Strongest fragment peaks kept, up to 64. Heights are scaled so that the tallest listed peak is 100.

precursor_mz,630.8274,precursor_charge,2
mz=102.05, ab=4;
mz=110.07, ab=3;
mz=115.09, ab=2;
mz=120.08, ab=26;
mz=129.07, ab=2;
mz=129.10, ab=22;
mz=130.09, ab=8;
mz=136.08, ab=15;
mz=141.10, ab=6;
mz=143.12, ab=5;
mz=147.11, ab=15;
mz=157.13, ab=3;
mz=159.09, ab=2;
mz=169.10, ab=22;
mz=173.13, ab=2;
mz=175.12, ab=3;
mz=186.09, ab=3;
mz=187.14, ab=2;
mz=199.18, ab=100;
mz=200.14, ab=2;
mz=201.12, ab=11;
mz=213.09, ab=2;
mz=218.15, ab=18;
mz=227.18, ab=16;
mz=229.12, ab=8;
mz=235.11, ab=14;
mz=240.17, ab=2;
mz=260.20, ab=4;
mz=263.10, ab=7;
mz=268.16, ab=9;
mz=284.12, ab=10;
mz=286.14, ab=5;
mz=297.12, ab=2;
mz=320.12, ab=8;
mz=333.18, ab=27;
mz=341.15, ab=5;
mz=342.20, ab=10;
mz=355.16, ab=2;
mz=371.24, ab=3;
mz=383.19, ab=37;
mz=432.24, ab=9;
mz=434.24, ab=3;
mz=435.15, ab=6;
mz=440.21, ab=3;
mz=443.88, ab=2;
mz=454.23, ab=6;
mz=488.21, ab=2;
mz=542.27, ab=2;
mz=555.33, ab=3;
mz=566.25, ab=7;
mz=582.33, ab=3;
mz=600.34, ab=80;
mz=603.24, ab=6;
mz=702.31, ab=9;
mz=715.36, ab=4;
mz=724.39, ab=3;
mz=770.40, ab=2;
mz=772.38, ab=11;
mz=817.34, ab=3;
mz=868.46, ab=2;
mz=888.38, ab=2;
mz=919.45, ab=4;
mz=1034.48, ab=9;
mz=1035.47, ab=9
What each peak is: 120.08 = imm(F), 129.10 = y1-H2O, 130.09 = y1-NH3, 141.10 = internal PA-CO, 147.11 = y1, 169.10 = internal PA, 199.18 = a2, 200.14 = y2-H2O, 201.12 = y2-NH3, 213.09 = internal DP, 218.15 = y2, 227.18 = b2, 229.12 = internal ID, 235.11 = internal DF-CO, 263.10 = internal DF, 268.16 = internal PAV, 284.12 = internal DPA, 286.14 = internal AVD, 320.12 = internal DFG, 333.18 = y3, 341.15 = internal GDPA, 342.20 = b3, 383.19 = internal DPAV, 432.24 = y4, 435.15 = internal DFGD, 454.23 = internal PAVDA, 582.33 = y6-H2O, 600.34 = y6, 715.36 = y7, 772.38 = y8, 919.45 = y9, 1034.48 = y10
Interpretation: IIDFGDPAVDAK [secure]
Calculated mass: 1259.6398 Da
Matched intensity: 81%
Precursor neutral mass: 1259.640 Da
Order not shown by the fragments: P7-A8

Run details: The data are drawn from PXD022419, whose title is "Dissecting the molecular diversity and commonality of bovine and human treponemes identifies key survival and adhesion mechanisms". Experimental condition: material: cell pellet. Digested with trypsin. Instrument = Q Exactive.